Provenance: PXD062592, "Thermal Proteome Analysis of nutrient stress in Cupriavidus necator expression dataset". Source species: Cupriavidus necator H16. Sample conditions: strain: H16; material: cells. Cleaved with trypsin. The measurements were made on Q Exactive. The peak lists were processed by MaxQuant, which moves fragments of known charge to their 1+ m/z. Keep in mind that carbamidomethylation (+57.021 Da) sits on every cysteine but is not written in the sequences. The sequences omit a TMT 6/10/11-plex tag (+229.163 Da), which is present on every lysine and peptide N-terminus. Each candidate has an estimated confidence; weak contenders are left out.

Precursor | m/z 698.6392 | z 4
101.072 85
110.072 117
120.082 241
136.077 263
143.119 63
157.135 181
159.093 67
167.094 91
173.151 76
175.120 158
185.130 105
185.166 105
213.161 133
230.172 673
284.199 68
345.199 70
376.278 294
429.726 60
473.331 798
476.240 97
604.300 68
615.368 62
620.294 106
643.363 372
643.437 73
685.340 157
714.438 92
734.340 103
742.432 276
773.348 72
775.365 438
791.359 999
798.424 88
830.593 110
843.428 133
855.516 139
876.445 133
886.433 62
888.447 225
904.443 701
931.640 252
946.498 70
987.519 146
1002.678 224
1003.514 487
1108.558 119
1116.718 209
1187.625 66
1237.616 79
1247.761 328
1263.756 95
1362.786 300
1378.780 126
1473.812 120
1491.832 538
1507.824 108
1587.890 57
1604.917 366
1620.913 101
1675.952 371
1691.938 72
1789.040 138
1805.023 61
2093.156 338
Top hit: DM(+15.99)QNGIVLAIEDMNATKPK
Confidence in the match: 0.99
Modifications: oxidation on M2
Theoretical neutral mass: 2790.5228 Da
Matched intensity: 64%
Source protein: ABC-type transporter, periplasmic component: HAAT family (H16_A3630, Q0K5N4)
Position in protein: 50-68
Protein's organism: Cupriavidus necator
Observed mass: 2790.528 Da
Residues the ladder does not order: M2-Q3
Fragment assignments: 101.07 (immonium Q), 157.14 (int LA-CO), 185.13 (int LA), 185.17 (int IV-CO), 213.16 (int IV), 230.17 (tag ion), 284.20 (int VLA), 345.20 (b1), 376.28 (y1), 473.33 (y2), 620.29 (b3), 734.34 (b4), 773.35 (b5-H2O), 791.36 (b5), 830.59 (y3), 876.45 (a6), 886.43 (b6-H2O), 904.44 (b6), 931.64 (y4), 1002.68 (y5), 1003.51 (b7), 1116.72 (y6), 1187.63 (b9), 1247.76 (y7), 1362.79 (y8), 1473.81 (y9-H2O), 1491.83 (y9), 1587.89 (y10-NH3), 1604.92 (y10), 1675.95 (y11), 1789.04 (y12)